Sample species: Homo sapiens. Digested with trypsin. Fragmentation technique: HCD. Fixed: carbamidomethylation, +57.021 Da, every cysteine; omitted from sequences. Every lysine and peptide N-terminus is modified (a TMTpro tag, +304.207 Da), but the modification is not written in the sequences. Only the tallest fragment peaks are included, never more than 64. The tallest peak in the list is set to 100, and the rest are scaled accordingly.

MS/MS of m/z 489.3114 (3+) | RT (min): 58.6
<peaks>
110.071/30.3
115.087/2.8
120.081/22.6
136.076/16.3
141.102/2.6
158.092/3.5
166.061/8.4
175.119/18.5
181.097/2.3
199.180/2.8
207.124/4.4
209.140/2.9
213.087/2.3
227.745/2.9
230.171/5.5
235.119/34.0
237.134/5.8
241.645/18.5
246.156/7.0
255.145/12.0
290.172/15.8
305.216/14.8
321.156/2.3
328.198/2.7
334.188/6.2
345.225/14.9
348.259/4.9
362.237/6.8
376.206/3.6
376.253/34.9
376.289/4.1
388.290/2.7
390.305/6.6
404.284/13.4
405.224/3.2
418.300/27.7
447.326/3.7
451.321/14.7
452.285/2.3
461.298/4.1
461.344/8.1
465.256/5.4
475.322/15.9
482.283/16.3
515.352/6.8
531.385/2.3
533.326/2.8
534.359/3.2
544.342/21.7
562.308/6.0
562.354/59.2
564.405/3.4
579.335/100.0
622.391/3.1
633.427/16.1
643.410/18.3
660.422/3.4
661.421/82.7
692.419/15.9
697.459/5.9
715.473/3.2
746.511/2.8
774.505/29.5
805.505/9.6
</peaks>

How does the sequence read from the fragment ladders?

With a charge of 3+, the precursor at m/z 489.3114 amounts to 1464.912 Da as a neutral molecule.

y ladder (C-terminus first), start = water + proton (19.018):
y1 175.119: +156.101 = R
y2 246.156: +71.037 = A
y3 345.225: +99.069 = V
y4 482.283: +137.058 = H
y5 579.335: +97.052 = P
y6 692.419: +113.084 = L/I
y7 805.505: +113.086 = L/I
From the last y ion to the whole peptide (MH+): 660.41 = a gap of unknown composition

b ladder, starting at 1.007 for a proton, read from the N-terminus:
b1 362.237: +361.230 = G with the terminal +304.21
b2 475.322: +113.085 = L/I
b3 562.354: +87.032 = S
b4 661.421: +99.067 = V
b5 774.505: +113.084 = L/I

Matched peptide: GLSVIIPHVAR. Calculated mass: 1464.910 Da. The ladders do not distinguish L from I.

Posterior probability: 99%
Matched peaks:
imm(H)	110.071
y1-NH3	158.092
y1	175.119
int(PH-CO)	207.124
int(HV-CO)	209.140
int(PH)	235.119
int(HV)	237.134
y4^2	241.645
y2	246.156
y5^2	290.172
cleaved tag	305.216
y3-NH3	328.198
int(PHV)	334.188
y3	345.225
b1	362.237
int(PHVA)	405.224
a2	447.326
y4-NH3	465.256
b2	475.322
y4	482.283
a3	534.359
b3-H2O	544.342
y5-NH3	562.308
b3	562.354
y5	579.335
a4	633.427
b4-H2O	643.410
b4	661.421
y6	692.419
a5	746.511
b5	774.505
y7	805.505